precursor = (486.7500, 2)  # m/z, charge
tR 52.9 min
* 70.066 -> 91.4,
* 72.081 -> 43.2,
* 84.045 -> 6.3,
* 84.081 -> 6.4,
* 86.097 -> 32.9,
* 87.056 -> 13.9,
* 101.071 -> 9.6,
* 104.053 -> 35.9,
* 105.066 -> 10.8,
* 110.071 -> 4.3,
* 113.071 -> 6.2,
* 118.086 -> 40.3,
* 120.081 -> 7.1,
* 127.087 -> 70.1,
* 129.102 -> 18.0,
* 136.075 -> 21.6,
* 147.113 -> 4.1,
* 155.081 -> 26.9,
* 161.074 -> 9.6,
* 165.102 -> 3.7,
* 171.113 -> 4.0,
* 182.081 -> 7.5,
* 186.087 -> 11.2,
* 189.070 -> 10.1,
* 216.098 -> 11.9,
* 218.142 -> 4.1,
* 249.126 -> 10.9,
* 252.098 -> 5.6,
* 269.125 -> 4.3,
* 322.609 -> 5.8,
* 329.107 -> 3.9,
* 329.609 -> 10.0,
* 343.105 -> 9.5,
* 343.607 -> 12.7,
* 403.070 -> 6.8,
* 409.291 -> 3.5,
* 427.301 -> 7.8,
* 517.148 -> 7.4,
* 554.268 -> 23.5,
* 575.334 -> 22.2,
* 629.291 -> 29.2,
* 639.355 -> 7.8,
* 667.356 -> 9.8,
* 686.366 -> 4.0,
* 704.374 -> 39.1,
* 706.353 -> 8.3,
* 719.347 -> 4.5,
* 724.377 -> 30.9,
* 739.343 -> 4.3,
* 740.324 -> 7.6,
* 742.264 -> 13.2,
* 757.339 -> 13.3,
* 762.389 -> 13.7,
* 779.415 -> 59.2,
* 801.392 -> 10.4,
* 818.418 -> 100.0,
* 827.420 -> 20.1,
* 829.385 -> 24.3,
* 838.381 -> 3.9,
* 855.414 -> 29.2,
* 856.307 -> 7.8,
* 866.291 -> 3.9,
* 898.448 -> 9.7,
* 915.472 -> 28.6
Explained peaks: 70.066 = P immonium | 72.081 = V immonium | 84.045 = E-H2O immonium | 86.097 = L/I immonium | 87.056 = N immonium | 104.053 = M immonium | 118.086 = y1 | 127.087 = a2 | 155.081 = b2 | 161.074 = internal GM-CO | 171.113 = internal IG | 189.070 = internal GM | 249.126 = y2 | 252.098 = b3-NH3 | 269.125 = b3 | 554.268 = b5 | 575.334 = y5 | 639.355 = a6 | 667.356 = b6 | 686.366 = y6-H2O | 704.374 = y6 | 724.377 = b7 | 801.392 = y7-NH3 | 818.418 = y7 | 827.420 = a8 | 838.381 = b8-NH3 | 855.414 = b8 | 898.448 = y8-NH3 | 915.472 = y8
Rank 1: GPNERIGMV, probability 99%
Mods: none
Molecular formula: C40H69N13O13S
Backbone bonds with an ion: 8 of 8
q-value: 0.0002
Protein's organism: Homo sapiens
Neutral mass: 971.485 Da
Residues whose order the peaks leave open: none

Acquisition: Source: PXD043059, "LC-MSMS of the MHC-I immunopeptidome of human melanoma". The sample under study is from Homo sapiens. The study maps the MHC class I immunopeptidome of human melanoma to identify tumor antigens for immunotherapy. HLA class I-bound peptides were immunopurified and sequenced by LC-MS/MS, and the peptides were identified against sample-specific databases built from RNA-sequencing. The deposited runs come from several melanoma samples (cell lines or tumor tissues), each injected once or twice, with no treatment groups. Recorded for this sample: extract: MHC class I immunoprecipitated peptides. Enzyme: none (no digestion step). The instrument was orbitrap.